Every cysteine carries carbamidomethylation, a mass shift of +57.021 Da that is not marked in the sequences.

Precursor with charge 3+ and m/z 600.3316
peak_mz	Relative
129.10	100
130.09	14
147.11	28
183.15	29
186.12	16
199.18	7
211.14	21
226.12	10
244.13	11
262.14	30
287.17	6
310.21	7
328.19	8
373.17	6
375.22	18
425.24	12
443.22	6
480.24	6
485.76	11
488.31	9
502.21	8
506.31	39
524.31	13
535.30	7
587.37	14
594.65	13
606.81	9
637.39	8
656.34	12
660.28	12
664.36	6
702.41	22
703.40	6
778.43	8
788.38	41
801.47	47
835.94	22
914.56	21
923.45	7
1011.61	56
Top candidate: KDEETGKPLVDVILDK (prob. 0.99)
Chemical formula: C79H135N19O28
Monoisotopic mass: 1797.9724 Da
Intensity explained: 93%
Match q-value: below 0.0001
Protein: 6-phosphogluconate dehydrogenase, decarboxylating (BATR1942_10240, A0ABN3ZBJ5)
Location: 241-256
Species: Bacillus atrophaeus
Observed mass: 1797.973 Da
Stretches of unproven order: T5-G6
Assigned peaks: 129.10 y1-H2O; 130.09 y1-NH3; 147.11 y1; 183.15 int PL-CO; 186.12 int GK; 211.14 int PL; 226.12 b2-H2O; 244.13 b2; 262.14 y2; 287.17 int TGK; 310.21 int PLV; 328.19 int LVD; 373.17 b3; 375.22 y3; 425.24 int PLVD; 443.22 b8++; 488.31 y4; 502.21 b4; 506.31 y9++; 524.31 int PLVDV; 587.37 y5; 594.65 parent-NH3+++; 606.81 b11++; 637.39 int PLVDVI; 656.34 b12++; 660.28 b6; 702.41 y6; 778.43 y14++; 788.38 b7; 801.47 y7; 835.94 y15++; 914.56 y8; 1011.61 y9

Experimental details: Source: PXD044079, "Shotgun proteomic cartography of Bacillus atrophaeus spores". Source species: Bacillus atrophaeus ATCC 9372. Sample conditions: strain: ATCC 9372; material: spores; extract: SDS-PAGE single band, trypsin digest. Enzyme used for proteolysis: trypsin. The spectra were recorded on Q Exactive HF.